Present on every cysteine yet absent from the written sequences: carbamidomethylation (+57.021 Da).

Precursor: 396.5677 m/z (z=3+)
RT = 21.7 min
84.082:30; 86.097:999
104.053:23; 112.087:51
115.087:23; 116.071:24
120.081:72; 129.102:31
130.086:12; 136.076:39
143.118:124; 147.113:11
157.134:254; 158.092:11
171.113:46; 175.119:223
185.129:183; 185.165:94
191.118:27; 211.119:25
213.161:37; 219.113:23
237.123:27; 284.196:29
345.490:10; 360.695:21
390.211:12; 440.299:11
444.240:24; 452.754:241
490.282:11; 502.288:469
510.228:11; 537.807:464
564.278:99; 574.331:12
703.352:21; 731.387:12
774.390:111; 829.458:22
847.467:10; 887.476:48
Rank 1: LAVIARPYER (very strong, 99%)
Mass error: -0.8 ppm
Explained intensity: 89%
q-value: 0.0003
Protein: TonB-dependent receptor (MXAN_0518, Q1DEY6)
Species: Myxococcus xanthus
Residues whose order the peaks leave open: I4-A5, P7-E9
Explained peaks:
84.082:30 = n/a; 86.097:999 = imm L/I
104.053:23 = n/a; 112.087:51 = imm R-NH3
115.087:23 = n/a; 116.071:24 = n/a
120.081:72 = n/a; 129.102:31 = n/a
130.086:12 = n/a; 136.076:39 = imm Y
143.118:124 = internal-AV-CO; 147.113:11 = n/a
157.134:254 = a2; 158.092:11 = y1-NH3
171.113:46 = internal-AV; 175.119:223 = y1
185.129:183 = b2; 185.165:94 = internal-VI-CO
191.118:27 = n/a; 211.119:25 = n/a
213.161:37 = internal-VI; 219.113:23 = n/a
237.123:27 = n/a; 284.196:29 = b3
345.490:10 = n/a; 360.695:21 = y5^2
390.211:12 = n/a; 440.299:11 = internal-VIAR
444.240:24 = y7-NH3^2; 452.754:241 = y7^2
490.282:11 = n/a; 502.288:469 = y8^2
510.228:11 = n/a; 537.807:464 = y9^2
564.278:99 = y4; 574.331:12 = n/a
703.352:21 = y5-NH3; 731.387:12 = n/a
774.390:111 = y6-NH3; 829.458:22 = n/a
847.467:10 = n/a; 887.476:48 = y7-NH3

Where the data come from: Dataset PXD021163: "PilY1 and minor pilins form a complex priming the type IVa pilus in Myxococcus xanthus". The material is from Myxococcus xanthus DK 1622. The sample: strain: DK1622 derivative. The proteins had been digested by trypsin. The experiment used Q Exactive as its mass spectrometer.